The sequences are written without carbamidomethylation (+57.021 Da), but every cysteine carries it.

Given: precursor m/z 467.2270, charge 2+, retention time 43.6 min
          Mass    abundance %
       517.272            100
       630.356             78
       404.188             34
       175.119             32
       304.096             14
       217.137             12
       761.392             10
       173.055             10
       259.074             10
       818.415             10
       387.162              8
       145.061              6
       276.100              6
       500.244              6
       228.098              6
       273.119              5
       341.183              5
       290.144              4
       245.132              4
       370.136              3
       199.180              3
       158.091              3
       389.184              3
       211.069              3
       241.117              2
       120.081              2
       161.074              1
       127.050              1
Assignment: DGMIQVDR
Confidence: favoured, 65%
Lower-ranked matches: DMGIQVDR [outside chance, 10%]; another sequence or form [outside chance, 25%]
The peaks leave doubt about the order of one residue pair.
Peak identities, assuming the first: 145.061: a2, 158.091: y1-NH3, 173.055: b2, 175.119: y1, 217.137: int(MI-CO), 245.132: int(MI), 273.119: y2-NH3, 276.100: a3, 290.144: y2, 304.096: b3, 500.244: y4-NH3, 517.272: y4, 630.356: y5, 761.392: y6, 818.415: y7

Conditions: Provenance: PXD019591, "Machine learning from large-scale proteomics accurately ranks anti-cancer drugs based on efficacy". In terms of species, the sample is from Homo sapiens. Recorded for this sample: material: cancer cell line. The digesting enzyme was trypsin. Data were collected on Q Exactive Plus.